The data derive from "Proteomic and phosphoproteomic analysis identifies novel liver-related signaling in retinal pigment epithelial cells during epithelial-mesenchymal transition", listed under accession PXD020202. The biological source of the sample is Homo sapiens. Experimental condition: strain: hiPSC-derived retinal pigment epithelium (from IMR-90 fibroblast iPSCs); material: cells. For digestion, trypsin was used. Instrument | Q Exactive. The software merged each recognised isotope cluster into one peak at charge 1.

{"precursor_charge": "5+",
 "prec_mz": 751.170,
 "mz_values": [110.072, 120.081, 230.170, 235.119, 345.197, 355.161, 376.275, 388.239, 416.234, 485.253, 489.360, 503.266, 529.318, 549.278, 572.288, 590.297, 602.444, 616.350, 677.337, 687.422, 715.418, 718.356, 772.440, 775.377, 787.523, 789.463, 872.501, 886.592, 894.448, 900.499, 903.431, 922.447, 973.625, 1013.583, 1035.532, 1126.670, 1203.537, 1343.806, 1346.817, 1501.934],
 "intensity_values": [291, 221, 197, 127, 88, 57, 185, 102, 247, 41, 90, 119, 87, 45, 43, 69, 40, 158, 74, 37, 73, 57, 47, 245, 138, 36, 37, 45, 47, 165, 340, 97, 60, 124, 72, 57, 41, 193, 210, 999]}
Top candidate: (tmt)-DASSQGFLPHFQHFATQAIHVGQDPEQWTSR [90%]
Theoretical neutral mass: 3750.8130 Da | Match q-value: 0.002 | Source protein: Cystathionine gamma-lyase (CTH, P32929) | Position in protein: 5-35 | Taxon: Homo sapiens
Interpreted peaks: 110.07 = Imm-H; 120.08 = Imm-F; 230.17 = intact tag; 235.12 = int PH; 345.20 = b1; 355.16 = int PEQ; 388.24 = a2; 416.23 = b2; 485.25 = b3-18; 503.27 = b3; 549.28 = y4; 572.29 = b4-18; 590.30 = b4; 677.34 = y5; 718.36 = b5; 775.38 = b6; 894.45 = a7; 903.43 = y7; 922.45 = b7; 1035.53 = b8; 1203.54 = y10